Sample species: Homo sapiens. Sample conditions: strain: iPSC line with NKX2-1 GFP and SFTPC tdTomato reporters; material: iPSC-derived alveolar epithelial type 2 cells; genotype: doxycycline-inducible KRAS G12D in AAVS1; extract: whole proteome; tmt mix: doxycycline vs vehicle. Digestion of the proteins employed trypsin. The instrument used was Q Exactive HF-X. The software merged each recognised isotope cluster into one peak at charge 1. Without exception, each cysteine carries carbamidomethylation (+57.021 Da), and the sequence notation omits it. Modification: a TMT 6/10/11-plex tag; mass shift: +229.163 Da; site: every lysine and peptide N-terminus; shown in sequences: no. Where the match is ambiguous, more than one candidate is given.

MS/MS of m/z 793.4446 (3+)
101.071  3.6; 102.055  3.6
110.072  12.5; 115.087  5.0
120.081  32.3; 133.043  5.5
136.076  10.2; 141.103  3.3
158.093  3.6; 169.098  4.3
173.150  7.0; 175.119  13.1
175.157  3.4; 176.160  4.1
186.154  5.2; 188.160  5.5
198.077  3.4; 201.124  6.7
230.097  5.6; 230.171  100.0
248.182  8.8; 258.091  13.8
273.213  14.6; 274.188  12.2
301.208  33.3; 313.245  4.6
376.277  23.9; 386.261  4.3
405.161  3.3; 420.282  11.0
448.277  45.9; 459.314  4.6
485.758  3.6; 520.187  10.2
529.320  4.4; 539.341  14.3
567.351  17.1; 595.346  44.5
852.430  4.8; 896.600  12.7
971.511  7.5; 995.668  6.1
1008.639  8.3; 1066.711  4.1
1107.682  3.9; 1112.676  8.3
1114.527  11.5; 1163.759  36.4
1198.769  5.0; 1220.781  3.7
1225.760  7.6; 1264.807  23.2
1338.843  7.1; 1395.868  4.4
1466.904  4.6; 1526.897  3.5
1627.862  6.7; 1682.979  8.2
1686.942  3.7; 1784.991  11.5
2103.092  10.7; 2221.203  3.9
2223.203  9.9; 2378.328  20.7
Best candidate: AFFPCFDTPAVKYK
Estimated probability: 0.99
Next best: none
Modified residues: only the fixed ones
Formula: C106[13C]12H175N20[15N]3O26S
Mass error: +0.3 ppm
Share of listed intensity explained: 69%
Backbone bonds with an ion: 12 of 13
Observed mass: 2377.312 Da
Assignments:
101.071  3.6 (?); 102.055  3.6 (?)
110.072  12.5 (?); 115.087  5.0 (?)
120.081  32.3 (F immonium); 133.043  5.5 (C(cam) immonium)
136.076  10.2 (Y immonium); 141.103  3.3 (int PA-CO)
158.093  3.6 (?); 169.098  4.3 (int PA)
173.150  7.0 (?); 175.119  13.1 (?)
175.157  3.4 (?); 176.160  4.1 (?)
186.154  5.2 (?); 188.160  5.5 (?)
198.077  3.4 (?); 201.124  6.7 (?)
230.097  5.6 (int PC-CO); 230.171  100.0 (intact tag)
248.182  8.8 (?); 258.091  13.8 (int PC)
273.213  14.6 (a1); 274.188  12.2 (?)
301.208  33.3 (b1); 313.245  4.6 (?)
376.277  23.9 (y1); 386.261  4.3 (?)
405.161  3.3 (int FPC); 420.282  11.0 (a2)
448.277  45.9 (b2); 459.314  4.6 (?)
485.758  3.6 (?); 520.187  10.2 (int PCFD)
529.320  4.4 (?); 539.341  14.3 (y2)
567.351  17.1 (a3); 595.346  44.5 (b3)
852.430  4.8 (b5); 896.600  12.7 (y3)
971.511  7.5 (?); 995.668  6.1 (y4)
1008.639  8.3 (?); 1066.711  4.1 (y5)
1107.682  3.9 (?); 1112.676  8.3 (?)
1114.527  11.5 (b7); 1163.759  36.4 (y6)
1198.769  5.0 (?); 1220.781  3.7 (?)
1225.760  7.6 (?); 1264.807  23.2 (y7)
1338.843  7.1 (?); 1395.868  4.4 (?)
1466.904  4.6 (?); 1526.897  3.5 (y9)
1627.862  6.7 (?); 1682.979  8.2 (?)
1686.942  3.7 (y10); 1784.991  11.5 (?)
2103.092  10.7 (?); 2221.203  3.9 (?)
2223.203  9.9 (?); 2378.328  20.7 (prec)